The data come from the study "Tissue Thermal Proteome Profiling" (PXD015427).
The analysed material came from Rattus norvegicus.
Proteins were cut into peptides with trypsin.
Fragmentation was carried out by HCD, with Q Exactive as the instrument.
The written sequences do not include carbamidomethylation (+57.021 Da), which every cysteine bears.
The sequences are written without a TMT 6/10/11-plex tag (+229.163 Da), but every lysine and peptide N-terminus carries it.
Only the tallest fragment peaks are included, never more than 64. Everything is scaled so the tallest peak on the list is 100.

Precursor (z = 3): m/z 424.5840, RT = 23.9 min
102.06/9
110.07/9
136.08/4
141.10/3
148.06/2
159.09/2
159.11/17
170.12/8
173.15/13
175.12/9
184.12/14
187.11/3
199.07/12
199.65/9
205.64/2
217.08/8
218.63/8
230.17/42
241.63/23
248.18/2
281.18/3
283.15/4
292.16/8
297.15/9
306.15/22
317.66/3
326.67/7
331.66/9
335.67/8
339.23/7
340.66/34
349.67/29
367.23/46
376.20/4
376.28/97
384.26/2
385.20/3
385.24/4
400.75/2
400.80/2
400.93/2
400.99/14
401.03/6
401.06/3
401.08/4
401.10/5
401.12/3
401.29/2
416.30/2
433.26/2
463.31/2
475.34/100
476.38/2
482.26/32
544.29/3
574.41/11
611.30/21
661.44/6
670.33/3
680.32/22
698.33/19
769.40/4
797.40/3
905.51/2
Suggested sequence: HN(+0.98)ESVVK
Confidence: 0.99
Chemical formula: C50[13C]8H96N12[15N]2O17; Intensity explained: 78%; Residues whose order the peaks leave open: none
Annotation:
102.06/9 Imm-E
110.07/9 Imm-H
136.08/4 ?
141.10/3 ?
148.06/2 ?
159.09/2 ?
159.11/17 internal-SV-CO
170.12/8 ?
173.15/13 ?
175.12/9 ?
184.12/14 b1²⁺
187.11/3 internal-SV
199.07/12 internal-ES-H2O
199.65/9 ?
205.64/2 ?
217.08/8 internal-ES
218.63/8 ?
230.17/42 intact tag
241.63/23 b2²⁺
248.18/2 ?
281.18/3 ?
283.15/4 ?
292.16/8 ?
297.15/9 b3-H2O²⁺
306.15/22 b3²⁺
317.66/3 ?
326.67/7 ?
331.66/9 ?
335.67/8 ?
339.23/7 a1
340.66/34 b4-H2O²⁺
349.67/29 b4²⁺
367.23/46 b1
376.20/4 ?
376.28/97 y1
384.26/2 ?
385.20/3 ?
385.24/4 ?
400.75/2 ?
400.80/2 ?
400.93/2 ?
400.99/14 ?
401.03/6 ?
401.06/3 ?
401.08/4 ?
401.10/5 ?
401.12/3 ?
401.29/2 ?
416.30/2 ?
433.26/2 ?
463.31/2 ?
475.34/100 y2
476.38/2 ?
482.26/32 b2
544.29/3 ?
574.41/11 y3
611.30/21 b3
661.44/6 y4
670.33/3 a4
680.32/22 b4-H2O
698.33/19 b4
769.40/4 a5
797.40/3 b5
905.51/2 y6